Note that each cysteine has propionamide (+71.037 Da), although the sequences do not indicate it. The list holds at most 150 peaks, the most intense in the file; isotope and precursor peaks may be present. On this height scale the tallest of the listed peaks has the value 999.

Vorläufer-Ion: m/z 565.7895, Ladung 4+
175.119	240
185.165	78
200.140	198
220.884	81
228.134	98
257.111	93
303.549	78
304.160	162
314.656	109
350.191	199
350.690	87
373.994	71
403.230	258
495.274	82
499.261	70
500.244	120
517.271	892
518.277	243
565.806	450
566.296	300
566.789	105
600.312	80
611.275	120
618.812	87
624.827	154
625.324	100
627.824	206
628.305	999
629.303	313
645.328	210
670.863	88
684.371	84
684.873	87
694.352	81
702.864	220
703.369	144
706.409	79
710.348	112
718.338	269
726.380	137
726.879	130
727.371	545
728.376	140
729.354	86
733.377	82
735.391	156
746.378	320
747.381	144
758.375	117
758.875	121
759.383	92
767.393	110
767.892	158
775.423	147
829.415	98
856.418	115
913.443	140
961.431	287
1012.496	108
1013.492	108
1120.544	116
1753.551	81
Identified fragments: 175.12 = y1 +R, 304.16 = y2 +E, 403.23 = y3 +V, 517.27 = y4 +N, 645.33 = y5 +Q, 746.38 = y6 +T, 1120.54 = y9 +NIM[+15.9949], 624.83 = y10++ +K, 702.86 = y12++ +GV, 767.39 = y13++ +E, 228.13 = b2 +NL, 499.26 = b4 +RD, 628.31 = b5 +E, 314.66 = b5++, 727.37 = b6 +V, 856.42 = b7 +E, 913.44 = b8 +G, 1012.50 = b9 +V, 627.82 = b11++ +KN, 684.37 = b12++ +I, 500.24 = y4-NH3, 729.35 = y6-NH3, 829.42 = y7-CH4SO, 670.86 = y12-CH4SO++, 694.35 = y12-NH3++, 735.39 = y13-CH4SO++, 758.38 = y13-H2O++, 758.88 = y13-NH3++, 611.28 = b5-NH3, 710.35 = b6-NH3, 618.81 = b11-H2O++, 200.14 = a2, 600.31 = a5, 518.28 = y4 iso1, 625.32 = y10++ iso1, 629.30 = b5 iso1, 684.87 = b12++ iso1, 703.37 = y12++ iso1, 728.38 = b6 iso1, 747.38 = y6 iso1, 759.38 = y13-NH3++ iso1, 767.89 = y13++ iso1, 1013.49 = b9 iso1
Hits:
1. NLRDEVEGVKNIM[+15.9949]TQNVER - 0.99
Formula: C92H158N30O34S; Calculated mass: 2259.1277 Da; Intensity explained: 74%; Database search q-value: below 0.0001; Protein: Vesicle-associated membrane protein 8 (VAMP8, Q3T0Y8); Position in protein: 14-32; Species: Bos taurus; Measured neutral mass: 2259.129 Da; Order not fixed by the main ion series: N1-L2, R3-D4

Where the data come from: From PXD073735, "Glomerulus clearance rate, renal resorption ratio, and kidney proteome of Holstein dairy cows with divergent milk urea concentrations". The sample was sourced from Bos taurus. Conditions of this sample: strain: German Holstein; material: kidney cortex and medulla; medium: total mixed ration, 15% crude protein. Digestion enzyme: trypsin. Analysis was carried out on Q Exactive HF.